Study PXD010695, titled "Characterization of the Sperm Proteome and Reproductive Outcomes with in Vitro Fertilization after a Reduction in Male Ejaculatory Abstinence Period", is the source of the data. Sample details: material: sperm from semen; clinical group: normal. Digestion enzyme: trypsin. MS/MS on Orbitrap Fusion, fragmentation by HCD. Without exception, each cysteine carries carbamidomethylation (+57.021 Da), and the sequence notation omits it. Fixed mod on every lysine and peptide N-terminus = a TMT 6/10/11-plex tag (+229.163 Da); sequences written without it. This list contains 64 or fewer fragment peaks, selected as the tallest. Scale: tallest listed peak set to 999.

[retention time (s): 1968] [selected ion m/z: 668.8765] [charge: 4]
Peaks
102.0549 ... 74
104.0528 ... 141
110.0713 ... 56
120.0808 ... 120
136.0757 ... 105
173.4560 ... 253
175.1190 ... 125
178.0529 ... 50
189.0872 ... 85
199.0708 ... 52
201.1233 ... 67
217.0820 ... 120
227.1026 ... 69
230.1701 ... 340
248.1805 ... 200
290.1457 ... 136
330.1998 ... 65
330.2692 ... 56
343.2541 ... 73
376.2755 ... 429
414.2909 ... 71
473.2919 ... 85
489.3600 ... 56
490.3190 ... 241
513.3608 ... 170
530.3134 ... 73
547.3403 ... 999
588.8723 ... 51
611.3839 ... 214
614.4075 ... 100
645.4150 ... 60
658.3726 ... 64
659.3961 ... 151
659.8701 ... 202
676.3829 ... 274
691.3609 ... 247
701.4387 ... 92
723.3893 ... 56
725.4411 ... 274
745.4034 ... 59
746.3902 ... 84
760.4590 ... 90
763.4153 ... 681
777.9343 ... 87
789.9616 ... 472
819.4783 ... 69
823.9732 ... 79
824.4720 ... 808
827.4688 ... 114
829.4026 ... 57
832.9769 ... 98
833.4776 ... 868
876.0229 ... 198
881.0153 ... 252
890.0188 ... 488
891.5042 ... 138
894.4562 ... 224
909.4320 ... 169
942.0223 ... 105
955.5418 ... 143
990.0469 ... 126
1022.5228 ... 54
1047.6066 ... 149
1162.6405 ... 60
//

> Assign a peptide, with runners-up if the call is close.
LAVTSYKDIESLMSEGNK (almost certain, 99%)

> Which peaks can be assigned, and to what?
547.3403 y3, 833.4776 b11++, 824.4720 b11-H2O++, 763.4153 y5, 890.0188 b12++, 789.9616 b10++, 376.2755 y1, 230.1701 cleaved tag, 725.4411 b9++, 676.3829 y4, 881.0153 b12-H2O++, 490.3190 y2, 894.4562 y6, 611.3839 b7++, 513.3608 b3, 955.5418 b13++, 104.0528 imm M, 891.5042 precursor+++, 990.0469 b14-H2O++, 217.0820 internal-ES, 136.0757 imm Y, 614.4075 b4, 701.4387 b5, 189.0872 internal-TS, 473.2919 y2-NH3, 746.3902 y5-NH3, 102.0549 imm E, 530.3134 y3-NH3, 343.2541 b1, 414.2909 b2, 201.1233 internal-VT, 658.3726 y4-H2O, 745.4034 y5-H2O, 723.3893 internal-SYKD, 199.0708 internal-ES-H2O

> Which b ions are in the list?
b1, b2, b3, b4, b5, b7, b9, b10, b11, b12 and b13.

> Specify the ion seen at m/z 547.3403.
The signal at m/z 547.3403 corresponds to y3, namely the last 3 residues (GNK), charge 1+.